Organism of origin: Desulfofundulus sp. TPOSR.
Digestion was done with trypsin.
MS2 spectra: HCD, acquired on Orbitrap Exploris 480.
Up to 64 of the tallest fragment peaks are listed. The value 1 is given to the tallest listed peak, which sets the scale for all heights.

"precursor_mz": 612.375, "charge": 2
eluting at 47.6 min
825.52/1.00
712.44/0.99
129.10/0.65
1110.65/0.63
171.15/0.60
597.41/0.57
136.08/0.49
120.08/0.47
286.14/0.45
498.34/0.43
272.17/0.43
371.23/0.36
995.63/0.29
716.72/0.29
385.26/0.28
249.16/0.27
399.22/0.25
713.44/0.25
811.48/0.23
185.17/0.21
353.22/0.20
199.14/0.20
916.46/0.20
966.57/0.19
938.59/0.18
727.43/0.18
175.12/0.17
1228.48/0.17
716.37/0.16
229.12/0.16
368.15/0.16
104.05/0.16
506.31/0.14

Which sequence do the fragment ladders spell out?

The precursor ion at m/z 612.375 carries charge 2+, so its neutral mass is 1222.735 Da.

Take water plus a proton (19.018) as the start and read the y series from the C-terminus:
y1 175.12: +156.10 = R
y2 272.17: +97.05 = P
y3 385.26: +113.09 = L/I
y4 498.34: +113.08 = L/I
y5 597.41: +99.07 = V
y7 825.52: +228.11 = tentatively D + L/I, or E + V, or M + P, order unknown
y9 995.63: +170.11 = tentatively A + V, or G + L/I, order unknown
y10 1110.65: +115.02 = perhaps D
Difference between MH+ and the last y ion: 113.09 = L/I

Here is the b series, read from the N-terminus and starting from a proton (1.007):
b2 229.12: +228.11 = tentatively D + L/I, or E + V, or M + P, order unknown
b3 286.14: +57.02 = G
b4 399.22: +113.08 = L/I

Sequence with mass gaps: L{115.02}GL{228.11}VLLPR. Read L as L or I.

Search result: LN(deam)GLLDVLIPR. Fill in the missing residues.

N(deam) weighs 115.027, for the gap of 115.02.
LD weighs 228.111, for the gap of 228.11.
The whole peptide comes to 1222.729 Da, against 1222.735 measured.

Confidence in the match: very strong
Annotation: 175.12 = y1 | 229.12 = b2 | 272.17 = y2 | 286.14 = b3 | 371.23 = a4 | 385.26 = y3 | 399.22 = b4 | 498.34 = y4 | 597.41 = y5 | 825.52 = y7 | 995.63 = y9 | 1110.65 = y10